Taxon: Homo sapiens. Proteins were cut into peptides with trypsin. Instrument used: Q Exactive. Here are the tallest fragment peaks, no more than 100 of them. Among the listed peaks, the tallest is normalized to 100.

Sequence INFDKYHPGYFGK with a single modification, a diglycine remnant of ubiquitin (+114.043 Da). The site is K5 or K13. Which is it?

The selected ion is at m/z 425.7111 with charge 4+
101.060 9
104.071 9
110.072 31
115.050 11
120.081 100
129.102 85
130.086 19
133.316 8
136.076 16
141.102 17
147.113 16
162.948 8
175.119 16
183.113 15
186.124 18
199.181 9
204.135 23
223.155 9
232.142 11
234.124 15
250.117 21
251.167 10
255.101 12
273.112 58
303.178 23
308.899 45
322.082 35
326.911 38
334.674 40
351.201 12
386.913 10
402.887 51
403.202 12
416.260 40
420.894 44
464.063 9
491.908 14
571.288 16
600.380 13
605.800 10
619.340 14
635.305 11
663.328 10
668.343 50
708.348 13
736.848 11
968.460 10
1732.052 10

Position of the modification: K5. Written out: INFDK(gg)YHPGYFGK. For y(2) at 204.135, y(6)^2 at 334.674 and y(6) at 668.343, K5 gives a match and placement on K13 gives none.

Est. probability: 0.99
Peak assignments:
120.08 → F immonium
129.10 → y(1)-18
668.34 → y(6)
334.67 → y(6)^2
110.07 → H immonium
204.14 → y(2)
130.09 → y(1)-17
186.12 → y(2)-18
147.11 → y(1)
571.29 → y(5)
136.08 → Y immonium
351.20 → y(3)
403.20 → y(7)^2
736.85 → y(11)^2
968.46 → y(8)
605.80 → y(9)^2
663.33 → y(10)^2